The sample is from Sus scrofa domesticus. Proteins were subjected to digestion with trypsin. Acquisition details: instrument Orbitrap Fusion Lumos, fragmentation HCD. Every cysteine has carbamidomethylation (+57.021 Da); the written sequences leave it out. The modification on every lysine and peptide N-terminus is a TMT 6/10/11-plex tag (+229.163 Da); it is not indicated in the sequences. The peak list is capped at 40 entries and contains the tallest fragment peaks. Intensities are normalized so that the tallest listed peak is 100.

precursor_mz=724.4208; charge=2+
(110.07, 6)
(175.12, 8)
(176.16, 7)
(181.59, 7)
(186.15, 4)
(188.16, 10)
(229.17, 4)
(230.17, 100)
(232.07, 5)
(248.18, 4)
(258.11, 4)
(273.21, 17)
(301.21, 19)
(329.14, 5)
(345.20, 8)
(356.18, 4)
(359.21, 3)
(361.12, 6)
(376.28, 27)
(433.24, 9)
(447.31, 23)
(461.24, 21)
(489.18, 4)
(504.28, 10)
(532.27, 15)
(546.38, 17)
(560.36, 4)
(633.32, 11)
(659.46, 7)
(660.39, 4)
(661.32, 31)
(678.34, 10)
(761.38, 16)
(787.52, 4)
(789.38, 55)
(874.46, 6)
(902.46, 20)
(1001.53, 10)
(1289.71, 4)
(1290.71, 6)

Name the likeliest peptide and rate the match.
ACAEQIVAK
Conf.: 99%

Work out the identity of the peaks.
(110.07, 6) unassigned
(175.12, 8) unassigned
(176.16, 7) unassigned
(181.59, 7) unassigned
(186.15, 4) unassigned
(188.16, 10) unassigned
(229.17, 4) unassigned
(230.17, 100) tag ion
(232.07, 5) int. CA
(248.18, 4) unassigned
(258.11, 4) int. EQ
(273.21, 17) a1
(301.21, 19) b1
(329.14, 5) int. AEQ
(345.20, 8) unassigned
(356.18, 4) unassigned
(359.21, 3) unassigned
(361.12, 6) int. CAE
(376.28, 27) y1
(433.24, 9) a2
(447.31, 23) y2
(461.24, 21) b2
(489.18, 4) int. CAEQ
(504.28, 10) a3
(532.27, 15) b3
(546.38, 17) y3
(560.36, 4) unassigned
(633.32, 11) a4
(659.46, 7) y4
(660.39, 4) unassigned
(661.32, 31) b4
(678.34, 10) unassigned
(761.38, 16) a5
(787.52, 4) y5
(789.38, 55) b5
(874.46, 6) a6
(902.46, 20) b6
(1001.53, 10) b7
(1289.71, 4) unassigned
(1290.71, 6) unassigned

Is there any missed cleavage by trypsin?
No, none.

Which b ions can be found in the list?
b1, b2, b3, b4, b5, b6 and b7.

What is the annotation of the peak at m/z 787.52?
m/z 787.52 is assigned as y5, that is, the last 5 residues (QIVAK), charge 1+.